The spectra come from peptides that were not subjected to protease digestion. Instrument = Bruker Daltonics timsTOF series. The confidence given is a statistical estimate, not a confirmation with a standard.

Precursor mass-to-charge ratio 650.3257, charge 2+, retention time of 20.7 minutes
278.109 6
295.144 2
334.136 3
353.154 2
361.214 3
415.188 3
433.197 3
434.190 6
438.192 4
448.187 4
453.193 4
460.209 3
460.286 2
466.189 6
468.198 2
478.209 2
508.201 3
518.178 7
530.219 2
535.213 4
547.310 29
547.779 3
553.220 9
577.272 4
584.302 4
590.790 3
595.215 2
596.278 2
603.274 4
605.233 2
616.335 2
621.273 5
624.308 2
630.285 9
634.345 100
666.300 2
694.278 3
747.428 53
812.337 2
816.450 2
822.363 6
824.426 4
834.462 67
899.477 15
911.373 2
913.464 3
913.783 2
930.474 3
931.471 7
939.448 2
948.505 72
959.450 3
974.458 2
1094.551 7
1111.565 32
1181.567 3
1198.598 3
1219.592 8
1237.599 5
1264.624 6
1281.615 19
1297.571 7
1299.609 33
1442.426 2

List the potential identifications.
{"TSYNSISSVVSR": "99%"}

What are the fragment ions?
| m/z | ion |
|---|---|
| 634.345 | y6 |
| 948.505 | y9 |
| 834.462 | y8 |
| 747.428 | y7 |
| 1111.565 | y10 |
| 547.310 | y5 |
| 553.220 | b5 |
| 931.471 | y9-NH3 |
| 1094.551 | y10-NH3 |
| 466.189 | b4 |
| 822.363 | b8-H2O |
| 278.109 | int. YN |
| 535.213 | b5-H2O |
| 438.192 | a4 |
| 361.214 | y3 |
| 547.779 | y10-NH3 2+ |
| 334.136 | b3-H2O |
| 1181.567 | y11-NH3 |
| 1198.598 | y11 |
| 590.790 | y11-H2O 2+ |
| 460.286 | y4 |
| 616.335 | y6-H2O |
| 816.450 | y8-H2O |
| 666.300 | b6 |

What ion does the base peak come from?
Peak m/z 634.345 -> y6: the last 6 residues (SSVVSR), charge 1+.